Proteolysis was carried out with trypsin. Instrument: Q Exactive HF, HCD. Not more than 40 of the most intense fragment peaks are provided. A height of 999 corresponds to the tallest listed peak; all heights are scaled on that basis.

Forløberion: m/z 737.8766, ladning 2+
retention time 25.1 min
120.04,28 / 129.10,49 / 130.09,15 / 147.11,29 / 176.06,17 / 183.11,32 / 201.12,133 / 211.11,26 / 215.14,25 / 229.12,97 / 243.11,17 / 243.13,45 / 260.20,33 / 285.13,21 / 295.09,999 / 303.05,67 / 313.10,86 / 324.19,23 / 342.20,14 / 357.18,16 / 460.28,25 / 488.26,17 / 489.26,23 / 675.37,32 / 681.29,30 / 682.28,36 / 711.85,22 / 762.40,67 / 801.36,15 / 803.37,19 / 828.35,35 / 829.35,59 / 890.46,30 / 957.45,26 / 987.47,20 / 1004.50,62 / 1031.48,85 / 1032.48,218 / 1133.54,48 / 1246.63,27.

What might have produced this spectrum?
EVLENQSSQAELK (firm, 99%)

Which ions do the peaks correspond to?
201.12 -> a2, 229.12 -> b2, 762.40 -> y7, 1004.50 -> y9, 129.10 -> y1-H2O, 1133.54 -> y10, 260.20 -> y2, 675.37 -> y6, 890.46 -> y8, 147.11 -> y1, 1246.63 -> y11, 211.11 -> b2-H2O, 460.28 -> y4, 324.19 -> b3-H2O, 987.47 -> y9-NH3, 357.18 -> internal LEN, 130.09 -> y1-NH3, 342.20 -> b3

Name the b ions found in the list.
b2 and b3.

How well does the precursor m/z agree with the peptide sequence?
The m/z should be 737.8728 in theory, so the error is +5.1 ppm.

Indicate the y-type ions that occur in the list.
y1, y2, y4, y6, y7, y8, y9, y10 and y11.

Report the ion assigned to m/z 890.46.
Assignment for m/z 890.46: y8, i.e. the last 8 residues (QSSQAELK), charge 1+.